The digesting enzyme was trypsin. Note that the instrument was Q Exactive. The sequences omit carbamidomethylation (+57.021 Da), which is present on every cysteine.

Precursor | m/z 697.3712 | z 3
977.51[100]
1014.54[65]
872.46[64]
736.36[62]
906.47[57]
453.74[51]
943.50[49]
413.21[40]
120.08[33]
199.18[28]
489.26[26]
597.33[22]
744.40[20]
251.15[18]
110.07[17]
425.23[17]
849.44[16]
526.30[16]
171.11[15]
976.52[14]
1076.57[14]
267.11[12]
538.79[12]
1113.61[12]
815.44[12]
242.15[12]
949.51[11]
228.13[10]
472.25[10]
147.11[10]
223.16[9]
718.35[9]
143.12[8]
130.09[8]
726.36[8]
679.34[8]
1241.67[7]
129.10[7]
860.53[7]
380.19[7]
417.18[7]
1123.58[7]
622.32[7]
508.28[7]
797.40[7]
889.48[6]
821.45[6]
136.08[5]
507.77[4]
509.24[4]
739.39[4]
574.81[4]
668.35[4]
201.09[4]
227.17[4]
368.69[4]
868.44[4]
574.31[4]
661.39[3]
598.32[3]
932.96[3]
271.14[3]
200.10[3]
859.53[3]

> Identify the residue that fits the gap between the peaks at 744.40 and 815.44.
The gap equals 71.04 and corresponds to alanine (A), which has a residue mass of 71.04.

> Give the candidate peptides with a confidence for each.
  HLEELGGLGAVAAGAFALHEK, confident

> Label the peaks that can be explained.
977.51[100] [b(10)+]
1014.54[65] [y(10)+]
872.46[64] [y(8)+]
736.36[62] [b(7)+]
906.47[57] [b(9)+]
453.74[51] [b(9)++]
943.50[49] [y(9)+]
413.21[40] [y(3)+]
120.08[33] [imm F]
199.18[28] [?]
489.26[26] [b(10)++]
597.33[22] [y(5)+]
744.40[20] [y(6)+]
251.15[18] [b(2)+]
110.07[17] [imm H]
425.23[17] [b(8)++]
849.44[16] [b(8)+]
526.30[16] [y(4)+]
171.11[15] [int(LG)]
976.52[14] [?]
1076.57[14] [b(11)+]
267.11[12] [int(HE)]
538.79[12] [b(11)++]
1113.61[12] [y(11)+]
815.44[12] [y(7)+]
242.15[12] [int(LGA)]
949.51[11] [a(10)+]
228.13[10] [int(LGG)]
472.25[10] [y(9)++]
147.11[10] [y(1)+]
223.16[9] [a(2)+]
718.35[9] [b(7)-H2O+]
143.12[8] [int(LG-CO)]
130.09[8] [y(1)-NH3+]
726.36[8] [?]
679.34[8] [b(6)+]
1241.67[7] [y(13)+]
129.10[7] [y(1)-H2O+]
860.53[7] [?]
380.19[7] [b(3)+]
417.18[7] [?]
1123.58[7] [?]
622.32[7] [b(5)+]
508.28[7] [?]
797.40[7] [?]
889.48[6] [?]
821.45[6] [a(8)+]
136.08[5] [?]
507.77[4] [y(10)++]
509.24[4] [b(4)+]
739.39[4] [?]
574.81[4] [b(12)++ iso1]
668.35[4] [?]
201.09[4] [?]
227.17[4] [?]
368.69[4] [b(7)++]
868.44[4] [?]
574.31[4] [b(12)++]
661.39[3] [?]
598.32[3] [?]
932.96[3] [?]
271.14[3] [int(AAGA)]
200.10[3] [int(AAG)]
859.53[3] [?]